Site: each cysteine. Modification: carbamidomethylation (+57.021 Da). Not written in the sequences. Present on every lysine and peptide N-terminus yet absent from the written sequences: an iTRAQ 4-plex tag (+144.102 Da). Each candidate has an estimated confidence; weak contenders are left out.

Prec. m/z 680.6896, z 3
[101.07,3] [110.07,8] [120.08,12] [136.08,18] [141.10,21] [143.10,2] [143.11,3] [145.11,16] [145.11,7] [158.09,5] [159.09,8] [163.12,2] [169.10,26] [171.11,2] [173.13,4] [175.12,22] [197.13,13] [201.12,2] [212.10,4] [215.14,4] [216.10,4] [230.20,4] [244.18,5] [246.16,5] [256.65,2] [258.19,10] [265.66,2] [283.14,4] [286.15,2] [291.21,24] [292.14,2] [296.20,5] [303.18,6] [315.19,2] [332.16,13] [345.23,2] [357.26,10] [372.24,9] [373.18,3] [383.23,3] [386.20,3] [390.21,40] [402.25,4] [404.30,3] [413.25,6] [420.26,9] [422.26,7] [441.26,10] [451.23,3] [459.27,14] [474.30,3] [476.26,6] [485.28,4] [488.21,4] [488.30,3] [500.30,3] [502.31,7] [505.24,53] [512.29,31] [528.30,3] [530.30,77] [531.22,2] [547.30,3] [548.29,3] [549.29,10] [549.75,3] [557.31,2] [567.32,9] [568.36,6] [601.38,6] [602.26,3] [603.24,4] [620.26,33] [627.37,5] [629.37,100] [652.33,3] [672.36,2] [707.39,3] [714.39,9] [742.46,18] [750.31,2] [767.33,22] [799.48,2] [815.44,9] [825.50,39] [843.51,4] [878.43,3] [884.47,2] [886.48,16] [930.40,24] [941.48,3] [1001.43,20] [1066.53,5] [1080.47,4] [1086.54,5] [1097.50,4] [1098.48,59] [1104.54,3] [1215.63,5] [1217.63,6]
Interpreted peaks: b5 = 629.37, b4 = 530.30, y9 = 1098.48, y4 = 505.24, y3 = 390.21, b7-H2O = 825.50, y5 = 620.26, b4-H2O = 512.29, int. PA = 169.10, y7 = 930.40, y1 = 175.12, y6 = 767.33, int. PA-CO = 141.10, y8 = 1001.43, b6 = 742.46, imm. Y = 136.08, b3 = 459.27, int. VP = 197.13, int. PAY = 332.16, imm. F = 120.08, b3-H2O = 441.26, b2 = 372.24, a4 = 502.31, y2 = 303.18, a5 = 601.38, b1 = 244.18, y1-NH3 = 158.09, y5-NH3 = 603.24, y9-H2O = 1080.47, b7 = 843.51, y4-NH3 = 488.21, int. QS = 216.10, int. TV-CO = 173.13, int. IT = 215.14, y9++ = 549.75, imm. Q = 101.07, y3-NH3 = 373.18, int. QSAV = 386.20, y5-H2O = 602.26, int. TV = 201.12, y2-NH3 = 286.15, int. AV = 171.11, y6-NH3 = 750.31
Sequence: VQSAVITVPAYFN(deam)DSQR, 99%
PTMs: deamidation on N13 | Formula: C88[13C]3H142N23[15N]O29 | Residues whose order the peaks leave open: none

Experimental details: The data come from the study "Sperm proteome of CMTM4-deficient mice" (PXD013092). The specimen is from Mus musculus. Digestion enzyme: trypsin. The instrument used was Q Exactive.